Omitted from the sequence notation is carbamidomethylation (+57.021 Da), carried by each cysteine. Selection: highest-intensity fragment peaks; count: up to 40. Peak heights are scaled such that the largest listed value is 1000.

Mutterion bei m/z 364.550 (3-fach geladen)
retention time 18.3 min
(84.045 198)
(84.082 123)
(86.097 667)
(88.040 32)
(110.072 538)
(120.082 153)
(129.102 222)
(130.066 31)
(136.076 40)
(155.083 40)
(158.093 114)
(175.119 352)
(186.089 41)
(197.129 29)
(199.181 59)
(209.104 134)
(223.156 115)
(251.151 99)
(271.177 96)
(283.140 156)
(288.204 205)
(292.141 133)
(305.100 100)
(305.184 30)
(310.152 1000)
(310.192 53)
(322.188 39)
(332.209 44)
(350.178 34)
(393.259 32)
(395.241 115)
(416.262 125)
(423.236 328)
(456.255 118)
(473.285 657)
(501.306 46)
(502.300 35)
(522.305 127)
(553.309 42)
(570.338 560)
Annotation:
  175.119 y1
  288.204 y2
  416.262 y3
  473.285 y4
  570.338 y5
  310.152 b3
  423.236 b4
  522.305 b5
  158.093 y1-NH3
  271.177 y2-NH3
  456.255 y4-NH3
  553.309 y5-NH3
  155.083 b2-H2O
  292.141 b3-H2O
  395.241 a4
  186.089 GQ internal
  197.129 VP internal
  209.104 AH internal
  223.156 HI-CO internal
  251.151 HI internal
  283.140 PGQ internal
  322.188 AHI internal
  84.045 imm Q-NH3
  86.097 imm L/I
  110.072 imm H
Best candidate: TAHIVPGQLR
Est. probability: 0.99
Formula: C48H82N16O13; Calculated mass: 1090.6247 Da; Intensity explained: 85%; Cleavages seen: 7 of 9; Protein: AB hydrolase-1 domain-containing protein (SMACR_00373, A0A8S8ZJ94); Species: Sordaria macrospora; Stretches of unproven order: T1-H3

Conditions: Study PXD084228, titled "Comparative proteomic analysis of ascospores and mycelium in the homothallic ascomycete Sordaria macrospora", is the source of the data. Origin (species): Sordaria macrospora. The sample: genotype: wild type; medium: SWG medium. Cleaved with trypsin. Instrument and fragmentation method: Q Exactive HF, HCD.